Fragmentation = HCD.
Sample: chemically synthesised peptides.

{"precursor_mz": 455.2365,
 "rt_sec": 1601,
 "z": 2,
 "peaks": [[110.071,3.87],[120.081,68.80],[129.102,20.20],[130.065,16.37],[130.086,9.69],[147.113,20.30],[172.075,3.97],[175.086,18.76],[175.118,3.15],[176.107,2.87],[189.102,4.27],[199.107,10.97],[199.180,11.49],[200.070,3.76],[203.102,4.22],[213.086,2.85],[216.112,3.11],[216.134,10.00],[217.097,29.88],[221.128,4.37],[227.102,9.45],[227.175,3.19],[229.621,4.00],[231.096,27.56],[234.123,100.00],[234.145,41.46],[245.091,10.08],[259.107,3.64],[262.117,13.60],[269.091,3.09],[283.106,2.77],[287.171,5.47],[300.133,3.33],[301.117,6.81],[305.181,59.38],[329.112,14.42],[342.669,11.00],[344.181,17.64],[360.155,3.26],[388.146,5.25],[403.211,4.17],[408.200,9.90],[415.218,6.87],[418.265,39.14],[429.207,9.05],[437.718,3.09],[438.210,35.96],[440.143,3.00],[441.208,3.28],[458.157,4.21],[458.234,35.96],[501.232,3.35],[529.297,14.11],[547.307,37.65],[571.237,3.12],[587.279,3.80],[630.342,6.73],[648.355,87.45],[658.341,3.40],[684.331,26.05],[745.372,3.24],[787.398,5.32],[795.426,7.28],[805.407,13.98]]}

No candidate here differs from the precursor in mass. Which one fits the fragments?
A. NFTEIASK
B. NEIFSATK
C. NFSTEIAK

Option: A; peptide: NFTEIASK. In terms of matched b and y ions, the counts are 8 for A, 2 for B and 4 for C.

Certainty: high, 99%
Matched peaks: y1 147.113 | y2 234.145 | y3 305.181 | y4 418.265 | y5 547.307 | y6 648.355 | y7 795.426 | b2 262.117 | y1-H2O 129.102 | y1-NH3 130.086 | y2-H2O 216.134 | y3-H2O 287.171 | y5-H2O 529.297 | y6-H2O 630.342 | b2-NH3 245.091 | b5-H2O 587.279 | a2 234.123 | TE-CO internal 203.102 | TE-H2O internal 213.086 | TE internal 231.096 | TEI internal 344.181 | TEIA internal 415.218 | imm. F 120.081